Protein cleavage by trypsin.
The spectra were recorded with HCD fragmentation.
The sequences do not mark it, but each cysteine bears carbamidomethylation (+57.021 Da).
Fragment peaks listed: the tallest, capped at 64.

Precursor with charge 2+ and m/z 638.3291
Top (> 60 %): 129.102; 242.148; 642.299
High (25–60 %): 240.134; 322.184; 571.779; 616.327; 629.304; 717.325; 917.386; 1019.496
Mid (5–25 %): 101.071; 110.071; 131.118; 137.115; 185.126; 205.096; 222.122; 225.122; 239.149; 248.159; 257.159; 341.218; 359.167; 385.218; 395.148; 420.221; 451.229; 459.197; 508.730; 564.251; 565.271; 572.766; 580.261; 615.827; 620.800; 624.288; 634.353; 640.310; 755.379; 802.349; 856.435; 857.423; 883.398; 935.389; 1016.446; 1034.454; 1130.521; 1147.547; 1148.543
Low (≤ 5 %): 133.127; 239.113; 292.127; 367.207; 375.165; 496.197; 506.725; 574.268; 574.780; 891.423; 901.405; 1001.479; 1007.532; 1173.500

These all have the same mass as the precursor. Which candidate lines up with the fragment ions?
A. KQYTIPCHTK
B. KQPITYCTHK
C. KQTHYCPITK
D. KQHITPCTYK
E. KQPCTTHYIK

Answer: A

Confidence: 99%
Peak assignments: 248.159 y_2, 385.218 y_3, 642.299 y_5, 755.379 y_6, 856.435 y_7, 1019.496 y_8, 1147.547 y_9, 257.159 b_2, 420.221 b_3, 634.353 b_5, 891.423 b_7, 565.271 b_9++, 129.102 y_1-H2O, 367.207 y_3-H2O, 624.288 y_5-H2O, 1001.479 y_8-H2O, 1130.521 y_9-NH3, 239.149 b_2-H2O, 240.134 b_2-NH3, 395.148 internal-PCH, 496.197 internal-PCHT, 101.071 imm(Q), 110.071 imm(H)